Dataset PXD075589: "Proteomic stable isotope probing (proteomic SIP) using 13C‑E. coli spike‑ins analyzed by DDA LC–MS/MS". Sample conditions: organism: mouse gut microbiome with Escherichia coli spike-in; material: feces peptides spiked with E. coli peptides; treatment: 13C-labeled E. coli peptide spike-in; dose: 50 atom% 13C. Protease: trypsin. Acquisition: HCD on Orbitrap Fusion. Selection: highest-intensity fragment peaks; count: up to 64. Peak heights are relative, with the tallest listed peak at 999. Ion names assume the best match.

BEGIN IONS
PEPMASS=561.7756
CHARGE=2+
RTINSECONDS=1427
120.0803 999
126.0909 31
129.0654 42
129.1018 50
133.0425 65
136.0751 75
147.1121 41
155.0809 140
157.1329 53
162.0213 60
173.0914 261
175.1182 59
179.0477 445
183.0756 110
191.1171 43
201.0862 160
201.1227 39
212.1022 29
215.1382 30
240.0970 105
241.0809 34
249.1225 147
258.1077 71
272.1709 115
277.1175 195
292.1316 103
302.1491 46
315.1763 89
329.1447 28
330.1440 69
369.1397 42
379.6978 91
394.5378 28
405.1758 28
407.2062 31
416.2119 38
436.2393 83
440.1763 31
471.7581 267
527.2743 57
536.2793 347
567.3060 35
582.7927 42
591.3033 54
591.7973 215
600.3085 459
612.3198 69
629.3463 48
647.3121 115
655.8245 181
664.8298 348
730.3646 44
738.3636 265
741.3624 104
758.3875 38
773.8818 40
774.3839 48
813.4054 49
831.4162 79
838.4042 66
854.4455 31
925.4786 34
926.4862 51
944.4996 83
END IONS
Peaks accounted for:
179.05	y1+
292.13	y2+
567.31	b5+
730.36	b6+
831.42	b7+
416.21	b7++
944.50	b8+
813.41	b7-H2O+
407.21	b7-H2O++
926.49	b8-H2O+
133.04	immonium C(cam)
136.08	immonium Y
Peptide call: KGHLMYTLC(cam)
Assignment confidence: 0.90
Not ruled out: none in contention
Elemental formula: C49H79N13O13S2
Monoisotopic mass: 1121.5362 Da
Precursor error: +0.4 ppm